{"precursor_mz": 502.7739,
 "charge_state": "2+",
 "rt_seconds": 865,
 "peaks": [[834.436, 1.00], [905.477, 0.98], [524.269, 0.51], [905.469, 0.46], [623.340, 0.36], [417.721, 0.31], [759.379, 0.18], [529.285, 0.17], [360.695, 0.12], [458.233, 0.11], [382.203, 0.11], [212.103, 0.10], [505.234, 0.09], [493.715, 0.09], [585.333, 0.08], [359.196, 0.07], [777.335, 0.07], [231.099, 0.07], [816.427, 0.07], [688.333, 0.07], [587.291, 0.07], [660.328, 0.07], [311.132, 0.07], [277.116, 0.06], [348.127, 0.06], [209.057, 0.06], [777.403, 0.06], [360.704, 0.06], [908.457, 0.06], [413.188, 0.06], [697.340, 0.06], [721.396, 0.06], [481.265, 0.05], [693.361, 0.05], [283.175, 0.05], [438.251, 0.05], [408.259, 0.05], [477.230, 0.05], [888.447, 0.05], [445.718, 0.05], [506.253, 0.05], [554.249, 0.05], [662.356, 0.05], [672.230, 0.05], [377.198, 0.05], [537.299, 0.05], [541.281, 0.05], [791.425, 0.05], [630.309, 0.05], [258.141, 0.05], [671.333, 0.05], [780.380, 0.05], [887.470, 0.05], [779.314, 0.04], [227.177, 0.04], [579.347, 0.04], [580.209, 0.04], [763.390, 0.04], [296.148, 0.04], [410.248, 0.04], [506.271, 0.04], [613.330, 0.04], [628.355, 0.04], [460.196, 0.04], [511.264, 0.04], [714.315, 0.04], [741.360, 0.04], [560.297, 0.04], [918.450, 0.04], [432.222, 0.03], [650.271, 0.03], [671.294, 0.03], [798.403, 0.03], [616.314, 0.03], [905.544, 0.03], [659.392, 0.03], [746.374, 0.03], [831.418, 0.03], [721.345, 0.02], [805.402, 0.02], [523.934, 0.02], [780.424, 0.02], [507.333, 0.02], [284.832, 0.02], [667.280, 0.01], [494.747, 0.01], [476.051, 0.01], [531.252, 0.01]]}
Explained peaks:
  212.10 int. AGT(-18.01)
  231.10 int. TE
  258.14 y2-H2O
  359.20 y3-H2O
  377.20 y3
  382.20 b5
  417.72 y8(2+)
  477.23 int. VFTE
  506.25 y4-H2O
  524.27 y4
  623.34 y5
  628.36 b7
  777.40 y7
  816.43 y8-H2O
  834.44 y8
  887.47 y9-H2O
  888.45 y9-NH3
  905.48 y9
Likeliest peptide: VAGT(-18.01)AVFTEK
Match probability: 85%
PTMs: dehydration on T4; Elemental formula: C46H73N11O14; Calculated monoisotopic mass: 1003.5338 Da; Intensity explained: 50%; Cleavages seen: 6 of 9; Species: Flavobacterium johnsoniae; Observed mass: 1003.533 Da

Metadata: Material from Flavobacterium johnsoniae was analysed. Sample conditions: medium: CYE medium. Cleaved with trypsin. Instrument | timsTOF Pro.